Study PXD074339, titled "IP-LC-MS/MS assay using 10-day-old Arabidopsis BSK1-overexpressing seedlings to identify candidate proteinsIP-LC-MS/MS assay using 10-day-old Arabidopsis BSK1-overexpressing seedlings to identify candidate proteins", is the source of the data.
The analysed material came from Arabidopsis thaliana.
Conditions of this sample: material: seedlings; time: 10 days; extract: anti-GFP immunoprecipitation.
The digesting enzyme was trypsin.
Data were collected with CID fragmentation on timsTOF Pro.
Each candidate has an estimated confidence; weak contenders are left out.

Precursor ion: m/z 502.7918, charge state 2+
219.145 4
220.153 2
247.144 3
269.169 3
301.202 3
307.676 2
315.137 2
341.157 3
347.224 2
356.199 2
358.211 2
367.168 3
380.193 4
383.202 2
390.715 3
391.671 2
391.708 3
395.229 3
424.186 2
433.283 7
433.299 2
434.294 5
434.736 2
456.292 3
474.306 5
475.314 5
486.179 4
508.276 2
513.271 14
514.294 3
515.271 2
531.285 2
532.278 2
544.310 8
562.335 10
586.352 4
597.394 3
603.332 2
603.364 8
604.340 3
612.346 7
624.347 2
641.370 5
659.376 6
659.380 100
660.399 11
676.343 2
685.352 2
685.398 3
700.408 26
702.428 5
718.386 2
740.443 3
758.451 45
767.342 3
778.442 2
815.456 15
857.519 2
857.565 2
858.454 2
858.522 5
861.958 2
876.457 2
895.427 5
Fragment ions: b2 247.144, y4 433.283, int(PEGTK) 513.271, y5-H2O 544.310, y6-H2O 641.370, y6 659.376, y7-H2O 740.443, y7 758.451, y8 857.519
Top hit: FVVPEGTKK
Estimated probability: 0.99
PTMs: none | Precursor mass error: -1.2 ppm | Bonds covered: 4 of 8 | Source protein: DNA-directed RNA polymerases II, IV and V subunit 11 (NRPB11, Q38859) | Taxon: Arabidopsis thaliana | Residues the ladder does not order: P4-E5, G6-K9